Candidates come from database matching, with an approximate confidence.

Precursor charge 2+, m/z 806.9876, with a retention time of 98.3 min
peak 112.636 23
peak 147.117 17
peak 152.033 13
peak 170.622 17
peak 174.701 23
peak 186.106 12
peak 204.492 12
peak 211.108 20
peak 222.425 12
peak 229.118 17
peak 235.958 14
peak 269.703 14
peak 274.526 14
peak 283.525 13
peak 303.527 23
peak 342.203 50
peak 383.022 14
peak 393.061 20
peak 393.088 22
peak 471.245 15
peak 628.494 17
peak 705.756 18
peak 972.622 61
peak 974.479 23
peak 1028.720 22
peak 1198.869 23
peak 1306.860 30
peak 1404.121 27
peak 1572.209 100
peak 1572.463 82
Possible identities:
1. [Acetyl]-SVLEAVLQTLKTLR (prob. 90%)
Modified residues: acetylation on the N-terminus; Elemental formula: C72H129N19O22; Monoisotopic mass: 1611.9560 Da; Error: +2.9 ppm; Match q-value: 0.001; Species: Schistosoma mansoni
Peak annotations:
* 972.622 = y8
* 342.203 = b3
* 211.108 = b2-H2O
* 229.118 = b2
* 471.245 = b4

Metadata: Source species: Schistosoma mansoni. Experimental condition: material: esophageal fragment; time: adult, 45 days after mouse infection. Peptides were generated by digestion with trypsin.